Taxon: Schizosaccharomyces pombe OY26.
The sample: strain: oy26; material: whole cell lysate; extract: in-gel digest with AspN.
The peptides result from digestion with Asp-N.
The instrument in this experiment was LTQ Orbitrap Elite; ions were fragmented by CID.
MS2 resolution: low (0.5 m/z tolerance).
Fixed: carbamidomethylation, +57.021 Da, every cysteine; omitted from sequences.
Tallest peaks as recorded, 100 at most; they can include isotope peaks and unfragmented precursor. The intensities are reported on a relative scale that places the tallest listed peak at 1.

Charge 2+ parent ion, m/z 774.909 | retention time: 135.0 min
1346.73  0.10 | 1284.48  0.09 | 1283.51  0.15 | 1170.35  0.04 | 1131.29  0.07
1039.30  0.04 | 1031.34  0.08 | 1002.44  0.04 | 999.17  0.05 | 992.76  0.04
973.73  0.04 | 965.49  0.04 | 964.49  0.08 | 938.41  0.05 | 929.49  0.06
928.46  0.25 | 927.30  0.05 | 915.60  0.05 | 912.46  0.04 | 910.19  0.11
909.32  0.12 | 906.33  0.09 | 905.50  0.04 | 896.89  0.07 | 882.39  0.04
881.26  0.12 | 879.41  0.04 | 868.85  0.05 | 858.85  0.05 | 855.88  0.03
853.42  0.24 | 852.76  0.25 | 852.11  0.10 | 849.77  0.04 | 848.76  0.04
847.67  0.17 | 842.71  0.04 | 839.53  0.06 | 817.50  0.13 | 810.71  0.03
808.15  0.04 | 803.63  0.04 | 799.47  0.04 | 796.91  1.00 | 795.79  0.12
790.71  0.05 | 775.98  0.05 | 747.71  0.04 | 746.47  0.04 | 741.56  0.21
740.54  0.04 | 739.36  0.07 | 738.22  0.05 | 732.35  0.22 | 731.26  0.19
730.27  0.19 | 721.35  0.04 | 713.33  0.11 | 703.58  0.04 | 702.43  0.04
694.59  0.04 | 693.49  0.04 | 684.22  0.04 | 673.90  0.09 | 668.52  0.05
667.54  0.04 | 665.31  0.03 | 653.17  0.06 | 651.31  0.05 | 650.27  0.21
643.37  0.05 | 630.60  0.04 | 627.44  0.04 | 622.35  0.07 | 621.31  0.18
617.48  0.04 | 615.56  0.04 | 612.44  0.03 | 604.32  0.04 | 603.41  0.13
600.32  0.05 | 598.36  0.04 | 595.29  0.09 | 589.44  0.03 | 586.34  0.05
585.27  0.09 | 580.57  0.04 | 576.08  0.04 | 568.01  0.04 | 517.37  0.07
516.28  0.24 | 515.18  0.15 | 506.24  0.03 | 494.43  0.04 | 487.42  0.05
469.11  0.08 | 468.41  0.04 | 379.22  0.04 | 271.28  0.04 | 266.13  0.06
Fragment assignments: 585.27 = y_5, 732.35 = y_6 +F, 928.46 = y_8 +PV, 621.31 = b_5, 817.50 = b_7 +PV, 964.49 = b_8 +F, 1346.73 = b_11 +PWV, 799.47 = b_7-H2O, 586.34 = y_5 isotope, 622.35 = b_5 isotope, 929.49 = y_8 isotope, 965.49 = b_8 isotope
Proposed peptide: DLTQYPVFPWVIA
ID confidence: 90%
Mods: none
Intensity explained: 16%
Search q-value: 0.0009
Measured neutral mass: 1547.803 Da